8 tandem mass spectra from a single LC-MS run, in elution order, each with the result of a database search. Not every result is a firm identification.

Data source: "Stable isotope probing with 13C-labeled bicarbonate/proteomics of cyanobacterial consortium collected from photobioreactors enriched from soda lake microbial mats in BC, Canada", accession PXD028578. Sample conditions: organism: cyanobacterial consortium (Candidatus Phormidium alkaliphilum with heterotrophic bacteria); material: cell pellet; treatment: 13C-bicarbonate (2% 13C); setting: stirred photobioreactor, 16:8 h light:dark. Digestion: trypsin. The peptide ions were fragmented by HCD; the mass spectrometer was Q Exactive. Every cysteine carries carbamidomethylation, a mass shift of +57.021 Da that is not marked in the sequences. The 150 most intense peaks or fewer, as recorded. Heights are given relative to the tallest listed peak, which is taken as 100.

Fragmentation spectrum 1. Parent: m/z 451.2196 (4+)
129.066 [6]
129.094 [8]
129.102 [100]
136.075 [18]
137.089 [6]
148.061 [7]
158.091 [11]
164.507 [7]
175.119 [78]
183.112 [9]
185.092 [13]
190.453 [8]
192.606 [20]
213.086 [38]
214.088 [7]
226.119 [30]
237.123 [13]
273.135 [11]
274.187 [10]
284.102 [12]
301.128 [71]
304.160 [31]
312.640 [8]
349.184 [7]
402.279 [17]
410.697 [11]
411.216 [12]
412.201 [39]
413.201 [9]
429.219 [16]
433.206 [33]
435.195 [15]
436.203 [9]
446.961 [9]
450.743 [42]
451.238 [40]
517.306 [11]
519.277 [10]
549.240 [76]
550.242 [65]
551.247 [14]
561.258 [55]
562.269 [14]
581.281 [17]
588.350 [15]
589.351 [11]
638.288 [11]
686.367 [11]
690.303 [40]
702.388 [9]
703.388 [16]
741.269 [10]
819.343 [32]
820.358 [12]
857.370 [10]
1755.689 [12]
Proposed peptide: KYHPDVNKEEGAEER selected as M+1
Conf.: 99%
PTMs: none; Backbone bonds with an ion: 8 of 14; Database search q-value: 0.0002
Explained peaks: 136.08 imm(Y), 158.09 y1-NH3, 175.12 y1, 304.16 y2, 312.64 b5-NH3++, 411.22 b3-H2O, 412.20 b3-NH3, 413.20 b3-NH3 isotope, 429.22 b3, 433.21 y3, 561.26 y5, 638.29 y11++, 690.30 y6, 819.34 y7

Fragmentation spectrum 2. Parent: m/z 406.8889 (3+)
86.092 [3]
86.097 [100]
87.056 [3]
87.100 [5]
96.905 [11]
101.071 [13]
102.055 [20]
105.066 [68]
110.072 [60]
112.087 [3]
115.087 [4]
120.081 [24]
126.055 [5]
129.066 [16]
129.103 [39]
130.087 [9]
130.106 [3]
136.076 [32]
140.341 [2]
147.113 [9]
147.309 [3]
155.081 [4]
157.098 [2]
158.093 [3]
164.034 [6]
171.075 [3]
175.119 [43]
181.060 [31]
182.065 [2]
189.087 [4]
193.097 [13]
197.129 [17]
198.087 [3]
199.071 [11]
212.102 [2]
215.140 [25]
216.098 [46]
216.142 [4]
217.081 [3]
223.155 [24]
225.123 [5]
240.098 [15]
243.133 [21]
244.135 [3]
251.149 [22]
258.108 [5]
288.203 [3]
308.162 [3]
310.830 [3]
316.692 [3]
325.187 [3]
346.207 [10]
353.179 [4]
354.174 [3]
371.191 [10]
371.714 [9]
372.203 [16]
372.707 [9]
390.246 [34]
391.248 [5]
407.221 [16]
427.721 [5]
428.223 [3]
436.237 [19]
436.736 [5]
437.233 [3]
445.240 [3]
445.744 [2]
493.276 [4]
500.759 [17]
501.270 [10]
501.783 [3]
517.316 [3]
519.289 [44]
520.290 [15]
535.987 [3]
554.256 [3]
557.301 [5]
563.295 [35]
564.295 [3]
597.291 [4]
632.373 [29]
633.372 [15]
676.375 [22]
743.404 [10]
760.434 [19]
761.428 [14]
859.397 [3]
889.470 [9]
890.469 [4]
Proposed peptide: SQIEQIESKR selected as M+1
Conf.: 99%
PTMs: none; Backbone bonds with an ion: 7 of 9; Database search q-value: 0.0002
Explained peaks: 86.10 imm(L/I), 87.10 imm(L/I) isotope, 101.07 imm(Q), 102.06 imm(E), 112.09 imm(R-NH3), 158.09 y1-NH3, 175.12 y1, 198.09 b2-H2O, 199.07 b2-NH3, 216.10 b2, 316.69 y5++, 353.18 internal QIE-H2O, 371.19 internal QIE, 371.71 y6-H2O++, 372.20 y6-NH3++, 372.71 y6-NH3++ isotope, 390.25 y3, 391.25 y3 isotope, 436.24 y7-H2O++, 436.74 y7-H2O++ isotope, 445.24 y7++, 445.74 y7++ isotope, 501.78 y8++, 519.29 y4, 520.29 y4 isotope, 557.30 y9-NH3++, 632.37 y5, 633.37 y5 isotope, 743.40 y6-NH3, 760.43 y6, 889.47 y7, 890.47 y7 isotope

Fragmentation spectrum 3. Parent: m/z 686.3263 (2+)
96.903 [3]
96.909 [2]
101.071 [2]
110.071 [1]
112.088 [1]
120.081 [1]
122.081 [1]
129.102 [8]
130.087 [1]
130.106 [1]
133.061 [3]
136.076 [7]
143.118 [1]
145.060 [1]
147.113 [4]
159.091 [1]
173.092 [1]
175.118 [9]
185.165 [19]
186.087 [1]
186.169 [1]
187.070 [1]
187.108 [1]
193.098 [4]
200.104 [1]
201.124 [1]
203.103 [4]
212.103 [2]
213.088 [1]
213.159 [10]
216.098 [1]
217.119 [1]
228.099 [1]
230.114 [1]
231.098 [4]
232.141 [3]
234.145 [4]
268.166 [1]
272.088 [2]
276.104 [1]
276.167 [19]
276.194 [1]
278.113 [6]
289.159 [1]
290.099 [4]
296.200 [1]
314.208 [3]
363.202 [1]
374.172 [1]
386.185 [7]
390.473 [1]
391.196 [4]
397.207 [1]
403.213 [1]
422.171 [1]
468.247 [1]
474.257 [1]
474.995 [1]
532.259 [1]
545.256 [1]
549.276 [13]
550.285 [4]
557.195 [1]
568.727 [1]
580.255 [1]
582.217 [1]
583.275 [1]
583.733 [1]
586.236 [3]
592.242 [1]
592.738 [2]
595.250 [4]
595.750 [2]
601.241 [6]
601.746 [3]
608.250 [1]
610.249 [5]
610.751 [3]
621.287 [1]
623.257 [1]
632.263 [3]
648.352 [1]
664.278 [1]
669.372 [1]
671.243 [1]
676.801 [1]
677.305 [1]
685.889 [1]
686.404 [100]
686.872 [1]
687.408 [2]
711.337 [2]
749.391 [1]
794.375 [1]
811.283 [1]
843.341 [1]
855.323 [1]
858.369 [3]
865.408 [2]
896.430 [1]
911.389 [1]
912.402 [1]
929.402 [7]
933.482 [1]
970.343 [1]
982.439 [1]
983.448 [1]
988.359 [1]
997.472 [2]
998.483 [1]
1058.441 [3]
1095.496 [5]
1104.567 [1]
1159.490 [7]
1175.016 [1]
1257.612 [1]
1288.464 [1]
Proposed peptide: SGTQTM[+15.9949]TVPYNR selected as M+1
Conf.: 95%
PTMs: oxidation on M6; Backbone bonds with an ion: 8 of 11; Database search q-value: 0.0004
Explained peaks: 101.07 imm(Q), 112.09 imm(R-NH3), 136.08 imm(Y), 145.06 b2, 175.12 y1, 228.10 b3-H2O, 289.16 y2, 549.28 y4, 648.35 y5, 749.39 y6, 896.43 y7, 933.48 y8-CH4SO, 997.47 y8, 998.48 y8 isotope

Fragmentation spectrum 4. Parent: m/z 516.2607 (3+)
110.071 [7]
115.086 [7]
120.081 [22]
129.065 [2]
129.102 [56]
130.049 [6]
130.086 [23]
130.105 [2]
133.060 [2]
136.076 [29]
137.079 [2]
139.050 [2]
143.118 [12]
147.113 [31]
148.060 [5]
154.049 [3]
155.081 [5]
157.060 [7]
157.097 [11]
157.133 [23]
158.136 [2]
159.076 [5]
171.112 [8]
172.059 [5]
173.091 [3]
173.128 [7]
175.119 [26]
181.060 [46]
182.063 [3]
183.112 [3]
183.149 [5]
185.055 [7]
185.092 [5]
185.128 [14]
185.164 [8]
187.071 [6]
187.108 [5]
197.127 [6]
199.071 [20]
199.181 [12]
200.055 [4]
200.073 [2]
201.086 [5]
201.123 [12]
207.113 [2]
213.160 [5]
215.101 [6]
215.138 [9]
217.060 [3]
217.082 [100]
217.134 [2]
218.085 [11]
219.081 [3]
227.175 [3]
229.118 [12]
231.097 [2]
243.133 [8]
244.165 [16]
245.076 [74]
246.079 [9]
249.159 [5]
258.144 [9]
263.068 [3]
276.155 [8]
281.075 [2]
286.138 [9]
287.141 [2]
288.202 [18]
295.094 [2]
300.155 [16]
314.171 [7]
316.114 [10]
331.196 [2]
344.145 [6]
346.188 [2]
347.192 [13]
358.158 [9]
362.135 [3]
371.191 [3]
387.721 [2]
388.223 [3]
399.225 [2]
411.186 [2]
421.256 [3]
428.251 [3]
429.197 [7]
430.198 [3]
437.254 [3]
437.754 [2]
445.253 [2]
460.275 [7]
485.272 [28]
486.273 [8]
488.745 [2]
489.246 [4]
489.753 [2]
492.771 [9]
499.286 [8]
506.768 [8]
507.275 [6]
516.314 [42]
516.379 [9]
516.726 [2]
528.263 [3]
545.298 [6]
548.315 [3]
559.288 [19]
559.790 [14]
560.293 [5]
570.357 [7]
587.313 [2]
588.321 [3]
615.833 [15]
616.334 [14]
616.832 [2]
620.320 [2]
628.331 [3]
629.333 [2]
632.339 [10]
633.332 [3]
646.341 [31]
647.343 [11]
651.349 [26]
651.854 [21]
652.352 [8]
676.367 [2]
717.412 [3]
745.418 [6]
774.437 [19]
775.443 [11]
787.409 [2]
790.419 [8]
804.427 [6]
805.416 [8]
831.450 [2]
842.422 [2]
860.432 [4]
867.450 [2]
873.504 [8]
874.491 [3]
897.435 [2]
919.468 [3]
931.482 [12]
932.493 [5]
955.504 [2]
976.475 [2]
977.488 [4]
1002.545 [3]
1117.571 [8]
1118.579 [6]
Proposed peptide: DEALDEVKGEIAEK selected as M+1
Conf.: 99%
PTMs: none; Backbone bonds with an ion: 11 of 13; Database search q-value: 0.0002
Explained peaks: 129.10 y1-H2O, 130.09 y1-NH3, 130.11 y1-H2O isotope, 147.11 y1, 217.08 a2, 218.09 a2 isotope, 245.08 b2, 246.08 b2 isotope, 258.14 y2-H2O, 276.16 y2, 300.16 internal ALD, 314.17 internal EAL, 316.11 b3, 344.15 internal DEV, 347.19 y3, 358.16 internal LDE, 371.19 internal GEIA, 387.72 y7++, 388.22 y7++ isotope, 411.19 b4-H2O, 428.25 y8-H2O++, 429.20 b4, 430.20 b4 isotope, 437.25 y8++, 437.75 y8++ isotope, 460.28 y4, 492.77 y9-H2O++, 559.29 y10++, 559.79 y10++ isotope, 560.29 y10++ 2nd isotope, 615.83 y11++, 616.33 y11++ isotope, 616.83 y11++ 2nd isotope, 628.33 y6-H2O, 629.33 y6-H2O isotope, 646.34 y6, 647.34 y6 isotope, 651.35 y12++, 651.85 y12++ isotope, 652.35 y12++ 2nd isotope, 774.44 y7, 775.44 y7 isotope, 873.50 y8, 1002.55 y9, 1117.57 y10, 1118.58 y10 isotope

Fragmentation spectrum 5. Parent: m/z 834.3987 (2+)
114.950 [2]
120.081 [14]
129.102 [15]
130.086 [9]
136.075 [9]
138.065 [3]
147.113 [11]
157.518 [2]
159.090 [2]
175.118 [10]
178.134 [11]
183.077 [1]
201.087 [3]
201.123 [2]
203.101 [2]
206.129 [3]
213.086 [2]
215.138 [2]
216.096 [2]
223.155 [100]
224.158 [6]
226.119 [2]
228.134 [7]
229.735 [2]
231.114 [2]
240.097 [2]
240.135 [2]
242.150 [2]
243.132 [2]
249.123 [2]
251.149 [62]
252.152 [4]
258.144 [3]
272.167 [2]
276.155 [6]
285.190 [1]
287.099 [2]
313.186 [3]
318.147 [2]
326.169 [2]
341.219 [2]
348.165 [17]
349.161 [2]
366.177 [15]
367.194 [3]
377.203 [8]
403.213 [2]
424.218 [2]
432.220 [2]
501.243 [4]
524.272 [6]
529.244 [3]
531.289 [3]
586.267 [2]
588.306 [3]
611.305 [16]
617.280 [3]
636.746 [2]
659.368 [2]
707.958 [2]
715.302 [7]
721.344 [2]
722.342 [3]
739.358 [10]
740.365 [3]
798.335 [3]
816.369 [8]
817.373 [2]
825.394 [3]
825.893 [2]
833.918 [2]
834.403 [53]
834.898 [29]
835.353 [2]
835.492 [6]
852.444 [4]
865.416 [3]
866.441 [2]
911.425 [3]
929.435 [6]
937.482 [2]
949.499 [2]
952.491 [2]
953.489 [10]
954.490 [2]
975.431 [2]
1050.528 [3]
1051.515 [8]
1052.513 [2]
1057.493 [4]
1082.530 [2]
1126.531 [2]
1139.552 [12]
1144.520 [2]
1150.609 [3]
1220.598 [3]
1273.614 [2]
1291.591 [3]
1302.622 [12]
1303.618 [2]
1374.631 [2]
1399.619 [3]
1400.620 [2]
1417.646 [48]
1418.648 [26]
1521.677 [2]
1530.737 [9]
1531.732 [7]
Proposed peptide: no peptide assigned

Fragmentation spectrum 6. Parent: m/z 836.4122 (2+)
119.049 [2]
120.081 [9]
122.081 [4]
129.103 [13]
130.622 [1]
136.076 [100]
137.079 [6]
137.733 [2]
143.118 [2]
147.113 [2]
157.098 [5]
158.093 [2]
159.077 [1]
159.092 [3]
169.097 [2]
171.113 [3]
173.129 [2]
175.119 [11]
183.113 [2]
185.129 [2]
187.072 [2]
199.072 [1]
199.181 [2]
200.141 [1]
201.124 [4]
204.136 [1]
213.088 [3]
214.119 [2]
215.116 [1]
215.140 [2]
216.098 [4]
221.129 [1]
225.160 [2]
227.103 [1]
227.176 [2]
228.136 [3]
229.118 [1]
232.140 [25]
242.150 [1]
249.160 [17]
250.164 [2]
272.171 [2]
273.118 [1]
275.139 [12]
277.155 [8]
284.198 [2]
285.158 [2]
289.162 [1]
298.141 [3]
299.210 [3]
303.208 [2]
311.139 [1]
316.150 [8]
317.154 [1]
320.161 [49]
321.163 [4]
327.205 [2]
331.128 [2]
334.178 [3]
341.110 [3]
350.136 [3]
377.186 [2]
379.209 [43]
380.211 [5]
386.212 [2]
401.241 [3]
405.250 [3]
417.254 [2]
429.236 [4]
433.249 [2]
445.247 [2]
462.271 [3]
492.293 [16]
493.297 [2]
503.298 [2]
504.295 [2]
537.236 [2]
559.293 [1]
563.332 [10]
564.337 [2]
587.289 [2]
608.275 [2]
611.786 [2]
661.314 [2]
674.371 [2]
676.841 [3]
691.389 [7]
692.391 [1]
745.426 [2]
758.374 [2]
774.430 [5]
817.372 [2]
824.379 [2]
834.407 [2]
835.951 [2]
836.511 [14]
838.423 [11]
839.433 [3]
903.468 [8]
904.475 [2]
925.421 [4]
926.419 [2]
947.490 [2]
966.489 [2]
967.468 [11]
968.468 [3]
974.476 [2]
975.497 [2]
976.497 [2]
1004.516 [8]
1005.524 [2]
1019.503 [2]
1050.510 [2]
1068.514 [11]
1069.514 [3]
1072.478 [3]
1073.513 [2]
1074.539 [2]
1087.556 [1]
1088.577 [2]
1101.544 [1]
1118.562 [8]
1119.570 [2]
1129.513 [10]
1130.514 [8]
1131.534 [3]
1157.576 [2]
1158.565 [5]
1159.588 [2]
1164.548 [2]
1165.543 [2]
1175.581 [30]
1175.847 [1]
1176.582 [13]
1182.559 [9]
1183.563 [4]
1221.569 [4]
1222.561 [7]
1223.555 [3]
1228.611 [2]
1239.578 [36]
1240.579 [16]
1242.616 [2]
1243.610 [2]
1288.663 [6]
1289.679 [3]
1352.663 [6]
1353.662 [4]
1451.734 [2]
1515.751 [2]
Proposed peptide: LSDLIGFTYGSMNPR selected as M+1
Conf.: 90%
PTMs: none; Backbone bonds with an ion: 11 of 14; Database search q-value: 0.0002
Explained peaks: 120.08 imm(F), 136.08 imm(Y), 137.08 imm(Y) isotope, 158.09 y1-NH3, 173.13 a2, 175.12 y1, 183.11 b2-H2O, 201.12 b2, 272.17 y2, 284.20 internal LIG, 298.14 b3-H2O, 316.15 b3, 317.15 b3 isotope, 386.21 y3, 401.24 a4, 429.24 b4, 661.31 y6, 824.38 y7, 925.42 y8, 926.42 y8 isotope, 1072.48 y9, 1129.51 y10, 1130.51 y10 isotope

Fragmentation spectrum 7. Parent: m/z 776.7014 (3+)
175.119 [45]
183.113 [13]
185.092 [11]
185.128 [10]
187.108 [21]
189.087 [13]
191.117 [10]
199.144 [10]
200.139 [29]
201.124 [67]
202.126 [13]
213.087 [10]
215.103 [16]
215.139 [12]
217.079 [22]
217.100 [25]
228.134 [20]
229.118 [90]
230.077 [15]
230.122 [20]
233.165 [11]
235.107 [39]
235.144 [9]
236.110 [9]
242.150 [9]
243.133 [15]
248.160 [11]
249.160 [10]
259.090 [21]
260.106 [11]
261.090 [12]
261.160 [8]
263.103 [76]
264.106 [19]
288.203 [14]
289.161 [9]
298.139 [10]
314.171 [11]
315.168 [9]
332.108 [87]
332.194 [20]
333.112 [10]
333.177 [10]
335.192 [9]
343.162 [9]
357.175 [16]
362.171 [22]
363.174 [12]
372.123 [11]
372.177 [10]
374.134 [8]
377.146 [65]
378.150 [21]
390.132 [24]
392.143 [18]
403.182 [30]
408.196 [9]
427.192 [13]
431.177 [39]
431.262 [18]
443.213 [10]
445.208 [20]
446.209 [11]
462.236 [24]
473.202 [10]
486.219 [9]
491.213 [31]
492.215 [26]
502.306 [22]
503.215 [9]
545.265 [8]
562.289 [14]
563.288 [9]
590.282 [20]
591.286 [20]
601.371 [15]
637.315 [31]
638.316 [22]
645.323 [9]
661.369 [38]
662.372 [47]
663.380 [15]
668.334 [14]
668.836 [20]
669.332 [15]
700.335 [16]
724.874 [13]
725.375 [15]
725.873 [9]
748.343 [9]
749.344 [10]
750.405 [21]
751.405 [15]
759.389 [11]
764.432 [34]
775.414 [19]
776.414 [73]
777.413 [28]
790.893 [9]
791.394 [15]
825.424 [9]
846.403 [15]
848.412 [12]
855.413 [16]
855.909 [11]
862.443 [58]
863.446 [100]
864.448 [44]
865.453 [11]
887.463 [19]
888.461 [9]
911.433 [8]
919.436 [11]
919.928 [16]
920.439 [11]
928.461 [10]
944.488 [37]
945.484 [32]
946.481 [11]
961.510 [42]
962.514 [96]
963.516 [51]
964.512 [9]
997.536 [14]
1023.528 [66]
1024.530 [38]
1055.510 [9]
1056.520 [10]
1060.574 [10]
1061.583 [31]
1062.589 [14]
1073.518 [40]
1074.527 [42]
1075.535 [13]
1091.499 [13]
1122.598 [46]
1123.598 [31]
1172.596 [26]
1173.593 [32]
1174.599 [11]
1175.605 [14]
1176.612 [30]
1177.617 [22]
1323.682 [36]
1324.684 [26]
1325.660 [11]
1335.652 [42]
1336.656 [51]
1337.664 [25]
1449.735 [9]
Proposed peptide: FDNLEEMIYVEGHLSNTSTK selected as M+1
Conf.: 99%
PTMs: none; Backbone bonds with an ion: 13 of 19; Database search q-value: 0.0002
Explained peaks: 235.11 a2, 236.11 a2 isotope, 248.16 y2, 263.10 b2, 264.11 b2 isotope, 335.19 y3, 377.15 b3, 378.15 b3 isotope, 473.20 b4-NH3, 637.32 y6, 638.32 y6 isotope, 668.33 y12++, 668.84 y12++ isotope, 669.33 y12++ 2nd isotope, 724.87 y13++, 725.38 y13++ isotope, 725.87 y13++ 2nd isotope, 750.41 y7, 751.41 y7 isotope, 846.40 y15-NH3++, 887.46 y8, 888.46 y8 isotope, 919.44 y16++, 944.49 y9, 945.48 y9 isotope, 946.48 y9 2nd isotope, 1055.51 y10-H2O, 1056.52 y10-H2O isotope, 1073.52 y10, 1074.53 y10 isotope, 1075.54 y10 2nd isotope, 1172.60 y11, 1173.59 y11 isotope, 1174.60 y11 2nd isotope, 1175.61 y11 3rd isotope, 1335.65 y12, 1336.66 y12 isotope, 1337.66 y12 2nd isotope

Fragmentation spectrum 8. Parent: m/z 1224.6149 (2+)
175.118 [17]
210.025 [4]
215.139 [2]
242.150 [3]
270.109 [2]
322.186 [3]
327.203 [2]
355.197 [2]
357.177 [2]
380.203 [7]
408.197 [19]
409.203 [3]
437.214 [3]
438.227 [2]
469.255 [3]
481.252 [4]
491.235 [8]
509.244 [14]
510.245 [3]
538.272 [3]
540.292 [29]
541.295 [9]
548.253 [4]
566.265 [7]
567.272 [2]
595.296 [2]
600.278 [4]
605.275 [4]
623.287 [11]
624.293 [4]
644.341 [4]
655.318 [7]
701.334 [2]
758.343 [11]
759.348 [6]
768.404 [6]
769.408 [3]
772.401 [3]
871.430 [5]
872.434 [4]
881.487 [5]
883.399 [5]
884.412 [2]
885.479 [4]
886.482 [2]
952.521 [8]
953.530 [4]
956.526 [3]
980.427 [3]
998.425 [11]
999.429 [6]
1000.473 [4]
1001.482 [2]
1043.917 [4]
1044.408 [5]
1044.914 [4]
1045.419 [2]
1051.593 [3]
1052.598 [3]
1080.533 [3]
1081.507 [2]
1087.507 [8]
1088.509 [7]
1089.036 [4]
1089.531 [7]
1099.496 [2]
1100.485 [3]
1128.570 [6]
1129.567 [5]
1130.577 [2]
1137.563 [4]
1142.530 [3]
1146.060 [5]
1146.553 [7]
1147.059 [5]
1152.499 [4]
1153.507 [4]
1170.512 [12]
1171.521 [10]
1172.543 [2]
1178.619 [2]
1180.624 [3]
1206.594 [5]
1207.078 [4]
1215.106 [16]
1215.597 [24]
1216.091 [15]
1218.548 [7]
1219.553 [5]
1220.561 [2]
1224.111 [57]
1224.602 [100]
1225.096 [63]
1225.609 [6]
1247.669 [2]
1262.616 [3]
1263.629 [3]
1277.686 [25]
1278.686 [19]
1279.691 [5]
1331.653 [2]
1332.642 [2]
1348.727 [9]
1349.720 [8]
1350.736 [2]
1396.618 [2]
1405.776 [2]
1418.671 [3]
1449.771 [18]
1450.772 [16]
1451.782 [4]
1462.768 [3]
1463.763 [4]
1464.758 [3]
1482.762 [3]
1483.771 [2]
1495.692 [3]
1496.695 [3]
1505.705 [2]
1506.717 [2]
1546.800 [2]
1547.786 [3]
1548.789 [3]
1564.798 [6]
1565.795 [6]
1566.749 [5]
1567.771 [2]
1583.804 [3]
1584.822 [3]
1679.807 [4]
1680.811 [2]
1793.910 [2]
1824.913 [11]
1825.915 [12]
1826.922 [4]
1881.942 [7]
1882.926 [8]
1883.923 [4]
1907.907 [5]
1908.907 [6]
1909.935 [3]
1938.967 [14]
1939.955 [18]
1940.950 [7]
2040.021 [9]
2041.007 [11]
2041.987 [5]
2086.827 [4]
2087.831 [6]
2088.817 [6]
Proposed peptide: GVGGHTGGPYDTAPEVAILDAFFR selected as M+1
Conf.: 90%
PTMs: none; Backbone bonds with an ion: 20 of 23; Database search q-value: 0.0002
Explained peaks: 175.12 y1, 322.19 y2, 380.20 a5, 408.20 b5, 409.20 b5 isotope, 469.26 y3, 481.25 a6, 491.24 b6-H2O, 509.24 b6, 510.25 b6 isotope, 538.27 a7, 540.29 y4, 541.30 y4 isotope, 548.25 b7-H2O, 566.27 b7, 567.27 b7 isotope, 595.30 a8, 605.28 b8-H2O, 623.29 b8, 624.29 b8 isotope, 655.32 y5, 768.40 y6, 769.41 y6 isotope, 881.49 y7, 883.40 b10, 952.52 y8, 953.53 y8 isotope, 980.43 b11-H2O, 998.43 b11, 999.43 b11 isotope, 1051.59 y9, 1052.60 y9 isotope, 1080.53 y20-NH3++, 1089.04 y20++, 1089.53 y20++ isotope, 1099.50 b12, 1146.06 y22++, 1146.55 y22++ isotope, 1147.06 y22++ 2nd isotope, 1152.50 b13-H2O, 1153.51 b13-H2O isotope, 1170.51 b13, 1171.52 b13 isotope, 1180.62 y10, 1215.11 parent-H2O++, 1215.60 parent-H2O++ isotope, 1216.09 parent-H2O++ 2nd isotope, 1277.69 y11, 1278.69 y11 isotope, 1279.69 y11 2nd isotope, 1348.73 y12, 1349.72 y12 isotope, 1396.62 b15, 1449.77 y13, 1450.77 y13 isotope, 1451.78 y13 2nd isotope, 1495.69 b16, 1496.70 b16 isotope, 1546.80 y14-H2O, 1547.79 y14-NH3, 1548.79 y14-NH3 isotope, 1564.80 y14, 1565.80 y14 isotope, 1679.81 b18, 1680.81 b18 isotope, 1824.91 y16, 1825.92 y16 isotope, 1826.92 y16 2nd isotope, 1881.94 y17, 1907.91 b20, 1908.91 b20 isotope, 1938.97 y18, 1939.96 y18 isotope, 1940.95 y18 2nd isotope, 2040.02 y19